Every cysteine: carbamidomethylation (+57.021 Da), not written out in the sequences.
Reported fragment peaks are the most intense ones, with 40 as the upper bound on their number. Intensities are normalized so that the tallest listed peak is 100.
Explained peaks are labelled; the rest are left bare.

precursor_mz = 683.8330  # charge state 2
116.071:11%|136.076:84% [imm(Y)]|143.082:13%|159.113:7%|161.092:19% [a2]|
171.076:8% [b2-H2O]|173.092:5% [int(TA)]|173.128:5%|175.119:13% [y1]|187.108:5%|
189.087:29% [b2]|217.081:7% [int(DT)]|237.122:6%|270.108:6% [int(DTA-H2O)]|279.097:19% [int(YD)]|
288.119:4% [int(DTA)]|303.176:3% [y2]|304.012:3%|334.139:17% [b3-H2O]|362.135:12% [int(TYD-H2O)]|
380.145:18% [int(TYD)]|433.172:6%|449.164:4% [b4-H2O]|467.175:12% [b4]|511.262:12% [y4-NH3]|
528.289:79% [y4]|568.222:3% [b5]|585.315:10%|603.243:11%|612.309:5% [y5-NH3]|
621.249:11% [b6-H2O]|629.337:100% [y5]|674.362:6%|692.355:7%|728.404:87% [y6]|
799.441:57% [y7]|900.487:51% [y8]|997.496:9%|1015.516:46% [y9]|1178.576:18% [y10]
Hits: {"STYDTAVTPQQR": "very high"}
PTMs: none
Formula: C57H91N17O22
Monoisotopic mass: 1365.6525 Da
Error: -0.7 ppm
Bond coverage: 9 of 11
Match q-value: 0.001
Neutral mass: 1365.651 Da

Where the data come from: The enzyme used for digestion was trypsin. Acquisition details: instrument Q Exactive HF, fragmentation HCD.